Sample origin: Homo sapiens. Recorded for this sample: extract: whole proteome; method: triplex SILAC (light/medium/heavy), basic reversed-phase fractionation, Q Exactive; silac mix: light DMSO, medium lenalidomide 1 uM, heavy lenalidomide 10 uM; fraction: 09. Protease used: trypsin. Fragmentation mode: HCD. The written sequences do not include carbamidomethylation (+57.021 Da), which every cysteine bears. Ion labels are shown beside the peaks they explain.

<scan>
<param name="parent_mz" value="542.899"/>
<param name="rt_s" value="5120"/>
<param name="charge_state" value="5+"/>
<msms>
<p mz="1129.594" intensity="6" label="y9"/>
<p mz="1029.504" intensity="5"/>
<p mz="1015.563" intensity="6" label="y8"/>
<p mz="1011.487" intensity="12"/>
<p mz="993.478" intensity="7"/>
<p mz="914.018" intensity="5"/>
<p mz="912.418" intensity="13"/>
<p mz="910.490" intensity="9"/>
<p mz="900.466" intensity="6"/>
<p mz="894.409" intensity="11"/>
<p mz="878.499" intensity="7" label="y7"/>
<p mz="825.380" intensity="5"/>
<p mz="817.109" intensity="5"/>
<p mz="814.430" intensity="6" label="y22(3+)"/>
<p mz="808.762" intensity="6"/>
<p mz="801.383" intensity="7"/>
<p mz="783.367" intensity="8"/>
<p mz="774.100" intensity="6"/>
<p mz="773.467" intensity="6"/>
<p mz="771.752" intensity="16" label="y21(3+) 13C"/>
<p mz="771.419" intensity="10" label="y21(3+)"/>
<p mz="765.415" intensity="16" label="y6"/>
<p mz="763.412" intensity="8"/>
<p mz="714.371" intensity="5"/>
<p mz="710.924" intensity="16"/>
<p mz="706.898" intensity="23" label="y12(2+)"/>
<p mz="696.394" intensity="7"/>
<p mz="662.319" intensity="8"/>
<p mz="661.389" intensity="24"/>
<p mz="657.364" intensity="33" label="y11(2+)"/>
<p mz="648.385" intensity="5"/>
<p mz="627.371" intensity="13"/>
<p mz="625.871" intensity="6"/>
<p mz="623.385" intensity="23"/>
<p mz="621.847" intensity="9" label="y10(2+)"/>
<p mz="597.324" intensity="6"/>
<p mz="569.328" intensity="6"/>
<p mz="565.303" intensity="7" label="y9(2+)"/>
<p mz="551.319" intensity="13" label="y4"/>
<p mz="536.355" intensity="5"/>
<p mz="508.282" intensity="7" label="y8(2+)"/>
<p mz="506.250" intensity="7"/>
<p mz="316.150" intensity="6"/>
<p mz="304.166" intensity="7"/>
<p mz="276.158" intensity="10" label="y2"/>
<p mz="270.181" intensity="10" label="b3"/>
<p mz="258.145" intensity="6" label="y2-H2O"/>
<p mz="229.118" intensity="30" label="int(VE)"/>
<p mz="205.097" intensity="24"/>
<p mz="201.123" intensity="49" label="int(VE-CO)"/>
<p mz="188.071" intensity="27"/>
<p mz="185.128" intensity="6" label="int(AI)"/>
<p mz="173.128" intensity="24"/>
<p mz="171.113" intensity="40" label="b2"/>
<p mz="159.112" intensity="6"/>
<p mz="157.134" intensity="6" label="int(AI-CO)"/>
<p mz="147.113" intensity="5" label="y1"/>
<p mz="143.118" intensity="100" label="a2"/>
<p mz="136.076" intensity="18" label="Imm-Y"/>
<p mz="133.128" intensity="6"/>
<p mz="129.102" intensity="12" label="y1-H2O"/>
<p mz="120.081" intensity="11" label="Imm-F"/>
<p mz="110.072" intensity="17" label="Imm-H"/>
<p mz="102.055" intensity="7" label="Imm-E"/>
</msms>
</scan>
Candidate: GLVETAAHLGYSVVAINHIVDFKEK [0.99]
Modified residues: none; Monoisotopic mass: 2709.4490 Da; Protein: Ribonuclease P protein subunit p30 (RPP30, P78346); Measured neutral mass: 2709.459 Da